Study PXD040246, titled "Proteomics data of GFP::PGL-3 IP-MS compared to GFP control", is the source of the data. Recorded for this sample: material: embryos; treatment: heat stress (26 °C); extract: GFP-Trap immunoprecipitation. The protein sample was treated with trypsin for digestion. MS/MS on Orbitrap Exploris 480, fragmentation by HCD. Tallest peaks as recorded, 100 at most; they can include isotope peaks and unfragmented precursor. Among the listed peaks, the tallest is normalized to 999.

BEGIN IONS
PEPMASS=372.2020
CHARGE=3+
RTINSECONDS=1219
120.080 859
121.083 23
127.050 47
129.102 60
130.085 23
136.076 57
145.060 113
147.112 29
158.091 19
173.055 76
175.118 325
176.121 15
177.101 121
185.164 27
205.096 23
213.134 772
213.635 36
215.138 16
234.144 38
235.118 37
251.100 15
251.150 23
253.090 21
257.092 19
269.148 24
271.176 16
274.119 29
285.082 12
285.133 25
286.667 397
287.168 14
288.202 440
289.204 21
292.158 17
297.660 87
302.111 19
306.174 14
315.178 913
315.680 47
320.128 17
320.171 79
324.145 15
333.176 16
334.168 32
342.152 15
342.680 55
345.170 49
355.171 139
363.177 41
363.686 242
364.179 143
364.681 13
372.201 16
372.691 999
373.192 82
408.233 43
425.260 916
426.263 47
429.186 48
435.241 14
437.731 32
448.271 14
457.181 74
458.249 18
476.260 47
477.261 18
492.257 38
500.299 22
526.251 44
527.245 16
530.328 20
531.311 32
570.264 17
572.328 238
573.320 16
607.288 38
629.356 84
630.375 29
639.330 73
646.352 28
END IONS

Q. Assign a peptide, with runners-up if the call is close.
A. HPQLLYESK
Reliability: 95%

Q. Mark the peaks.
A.
y1-H2O: 129.10
y1-NH3: 130.09
Y immonium: 136.08
y1: 147.11
y2: 234.14
b2: 235.12
y5²⁺: 320.17
b3-H2O: 345.17
b3: 363.18
prec³⁺: 372.20
b4-H2O: 458.25
b4: 476.26
b4+i: 477.26
y4: 526.25
y5: 639.33

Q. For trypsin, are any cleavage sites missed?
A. No site was missed.

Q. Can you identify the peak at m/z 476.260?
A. The m/z 476.260 peak is b4, meaning the first 4 residues (HPQL), charge 1+.

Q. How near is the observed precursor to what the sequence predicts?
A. A theoretical m/z of 372.2012 puts the error at +2.1 ppm.

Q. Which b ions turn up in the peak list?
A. b2, b3 and b4.